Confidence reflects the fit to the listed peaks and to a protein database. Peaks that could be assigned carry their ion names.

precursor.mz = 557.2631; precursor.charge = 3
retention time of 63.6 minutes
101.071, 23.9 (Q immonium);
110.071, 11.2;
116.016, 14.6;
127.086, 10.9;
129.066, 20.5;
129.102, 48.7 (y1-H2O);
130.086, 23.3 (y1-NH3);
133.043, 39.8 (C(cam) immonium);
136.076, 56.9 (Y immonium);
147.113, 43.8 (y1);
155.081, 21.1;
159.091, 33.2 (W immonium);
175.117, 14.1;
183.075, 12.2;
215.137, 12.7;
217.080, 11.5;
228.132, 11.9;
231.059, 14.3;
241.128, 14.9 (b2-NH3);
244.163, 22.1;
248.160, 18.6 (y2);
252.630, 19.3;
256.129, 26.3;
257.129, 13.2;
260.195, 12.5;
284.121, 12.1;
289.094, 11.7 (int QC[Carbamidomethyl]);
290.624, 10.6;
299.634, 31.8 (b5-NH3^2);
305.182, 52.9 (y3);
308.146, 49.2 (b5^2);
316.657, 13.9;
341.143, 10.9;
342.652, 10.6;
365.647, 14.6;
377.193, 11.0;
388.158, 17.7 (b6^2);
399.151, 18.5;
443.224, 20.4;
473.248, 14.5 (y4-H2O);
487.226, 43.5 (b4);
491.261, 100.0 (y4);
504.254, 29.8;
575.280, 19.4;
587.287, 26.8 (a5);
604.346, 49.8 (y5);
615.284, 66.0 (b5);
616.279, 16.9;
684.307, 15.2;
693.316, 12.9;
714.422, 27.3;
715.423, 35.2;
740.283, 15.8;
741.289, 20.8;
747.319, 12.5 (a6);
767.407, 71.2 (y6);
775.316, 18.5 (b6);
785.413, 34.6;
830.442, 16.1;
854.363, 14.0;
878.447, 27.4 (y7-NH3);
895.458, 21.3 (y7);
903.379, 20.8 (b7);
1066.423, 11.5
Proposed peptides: {"TRDNQC[Carbamidomethyl]QYIWGTK": 0.99}
Modifications: carbamidomethylation on C6; Formula: C71H108N22O23S; Monoisotopic mass: 1668.7678 Da; Intensity explained: 59%; Bond coverage: 9 of 12; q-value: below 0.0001; Protein: Disintegrin and metalloproteinase domain-containing protein 23 (Adam23, Q9R1V7); Protein positions: 603-615; Organism: Mus musculus; Precursor neutral mass: 1668.767 Da; Order taken from the database: T1-N4

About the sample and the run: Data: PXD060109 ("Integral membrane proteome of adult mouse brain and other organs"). Sample species: Mus musculus. Experimental condition: genotype: wild type; material: forebrain; extract: integral membrane fraction (carbonate-extracted); time: adult. Enzyme: trypsin.